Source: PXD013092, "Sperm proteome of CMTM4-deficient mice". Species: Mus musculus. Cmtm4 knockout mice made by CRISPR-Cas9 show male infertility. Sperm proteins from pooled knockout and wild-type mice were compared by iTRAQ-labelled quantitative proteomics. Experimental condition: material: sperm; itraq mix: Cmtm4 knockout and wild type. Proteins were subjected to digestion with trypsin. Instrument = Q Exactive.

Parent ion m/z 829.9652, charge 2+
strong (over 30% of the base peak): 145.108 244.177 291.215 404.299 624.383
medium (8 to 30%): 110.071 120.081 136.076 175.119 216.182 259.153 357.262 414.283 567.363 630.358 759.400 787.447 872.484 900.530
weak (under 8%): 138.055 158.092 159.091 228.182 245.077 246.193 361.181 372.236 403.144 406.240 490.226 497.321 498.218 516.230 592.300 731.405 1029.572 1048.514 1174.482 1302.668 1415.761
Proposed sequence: [+144.1021]-VLGTDELYGYLK[+144.1021]
Confidence: confident, 99%
Chemical formula: C72[13C]6H123N15[15N]2O22
Calculated mass: 1657.9171 Da
Share of listed intensity explained: 78%
Cleavages seen: 10 of 11
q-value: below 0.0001
Measured neutral mass: 1657.916 Da
Annotated peaks: imm. Y at 136.076, intact tag at 145.108, a1 at 216.182, b1 at 244.177, internal DE at 245.077, y1 at 291.215, b2 at 357.262, internal GTDE at 403.144, y2 at 404.299, b3 at 414.283, b4-H2O at 497.321, y3 at 567.363, y4 at 624.383, b5 at 630.358, a6 at 731.405, b6 at 759.400, y5 at 787.447, b7 at 872.484, y6 at 900.530, y7 at 1029.572, y10 at 1302.668, y11 at 1415.761